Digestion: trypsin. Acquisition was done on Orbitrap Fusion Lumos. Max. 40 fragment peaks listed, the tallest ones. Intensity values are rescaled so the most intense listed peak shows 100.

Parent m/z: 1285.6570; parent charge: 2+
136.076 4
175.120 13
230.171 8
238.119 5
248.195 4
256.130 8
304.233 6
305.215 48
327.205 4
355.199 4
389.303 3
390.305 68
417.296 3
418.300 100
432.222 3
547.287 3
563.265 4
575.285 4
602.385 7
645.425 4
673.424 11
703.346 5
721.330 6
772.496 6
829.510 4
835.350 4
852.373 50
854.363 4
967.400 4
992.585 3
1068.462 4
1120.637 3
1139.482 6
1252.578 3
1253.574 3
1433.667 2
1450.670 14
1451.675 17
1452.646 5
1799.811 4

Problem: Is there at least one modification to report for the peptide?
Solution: Yep: a TMTpro tag on the N-terminus.

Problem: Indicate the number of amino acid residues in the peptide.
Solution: It contains 21 residues.

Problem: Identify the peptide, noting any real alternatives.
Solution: [+304.2071]-IPSAVGYQPTLATDMGTMQER
Chance of being right: 99%

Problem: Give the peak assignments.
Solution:
mz,ion
175.120,y(1)
432.222,y(3)
563.265,y(4)
721.330,y(6)
852.373,y(7)
967.400,y(8)
1068.462,y(9)
1139.482,y(10)
1252.578,y(11)
1450.670,y(13)
418.300,b(1)
602.385,b(3)
673.424,b(4)
772.496,b(5)
829.510,b(6)
992.585,b(7)
1120.637,b(8)
835.350,y(7)-NH3
390.305,a(1)
645.425,a(4)
238.119,int PSA-H2O
256.130,int PSA
355.199,int PSAV
575.285,int PSAVGY
136.076,immonium Y
305.215,intact tag
1253.574,y(11) iso1
1451.675,y(13) iso1

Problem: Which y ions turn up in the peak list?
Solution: y1, y3, y4, y6, y7, y8, y9, y10, y11 and y13.

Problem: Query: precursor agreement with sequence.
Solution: That is an error of +6.0 ppm, since the calculated m/z is 1285.6493.